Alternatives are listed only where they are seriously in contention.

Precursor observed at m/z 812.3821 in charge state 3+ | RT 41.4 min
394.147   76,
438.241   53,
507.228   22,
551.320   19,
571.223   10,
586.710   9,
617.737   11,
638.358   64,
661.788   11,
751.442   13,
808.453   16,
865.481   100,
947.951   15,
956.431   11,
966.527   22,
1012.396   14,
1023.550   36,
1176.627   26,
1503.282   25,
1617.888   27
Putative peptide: DFMIQGGDFTEGNGTGGISIYGAK (fairly confident)
PTMs: none | Molecular formula: C106H159N27O37S | Error: +5.5 ppm | Backbone bonds with an ion: 10 of 23 | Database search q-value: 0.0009 | Observed mass: 2434.124 Da
Peak labels: y4 = 438.241; y5 = 551.320; y6 = 638.358; y7 = 751.442; y8 = 808.453; y9 = 865.481; y10 = 966.527; y11 = 1023.550; b3 = 394.147; b4 = 507.228; y20-NH3²⁺ = 956.431

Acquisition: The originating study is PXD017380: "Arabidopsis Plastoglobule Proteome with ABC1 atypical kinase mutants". Sample: Arabidopsis thaliana. Sample conditions: strain: Col-0; time: 2.5 weeks growth; medium: soil, 16 hour photoperiod. The proteins had been digested by trypsin. Instrument | Q Exactive.